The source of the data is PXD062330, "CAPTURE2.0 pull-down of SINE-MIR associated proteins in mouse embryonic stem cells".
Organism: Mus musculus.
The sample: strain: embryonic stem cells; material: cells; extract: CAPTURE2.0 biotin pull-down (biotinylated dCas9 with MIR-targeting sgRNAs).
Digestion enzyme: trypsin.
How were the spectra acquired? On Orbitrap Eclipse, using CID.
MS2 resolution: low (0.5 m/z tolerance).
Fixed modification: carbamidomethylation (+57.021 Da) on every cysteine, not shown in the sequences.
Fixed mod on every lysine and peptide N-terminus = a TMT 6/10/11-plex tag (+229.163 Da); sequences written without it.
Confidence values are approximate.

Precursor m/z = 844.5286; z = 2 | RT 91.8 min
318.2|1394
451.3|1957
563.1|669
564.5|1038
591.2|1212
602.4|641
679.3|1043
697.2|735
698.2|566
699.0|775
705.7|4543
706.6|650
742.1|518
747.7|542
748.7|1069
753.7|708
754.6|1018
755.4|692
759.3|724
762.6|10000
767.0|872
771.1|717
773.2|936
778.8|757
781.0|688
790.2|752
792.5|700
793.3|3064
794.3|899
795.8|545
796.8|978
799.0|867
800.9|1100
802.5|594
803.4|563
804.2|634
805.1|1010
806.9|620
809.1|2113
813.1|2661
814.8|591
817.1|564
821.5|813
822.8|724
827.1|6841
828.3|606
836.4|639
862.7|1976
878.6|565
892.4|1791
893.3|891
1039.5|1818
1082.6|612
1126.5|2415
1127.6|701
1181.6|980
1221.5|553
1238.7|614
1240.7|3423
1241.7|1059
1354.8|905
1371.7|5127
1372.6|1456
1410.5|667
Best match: SIIMQIVNALK
Certainty: 55%
Not ruled out: SPGKGPSRSK (5%)
Assigned peaks (top candidate):
ion	m/z
y10	1371.7
b5	802.5
y10-NH3	1354.8
b9-H2O	1181.6
y10 M+1	1372.6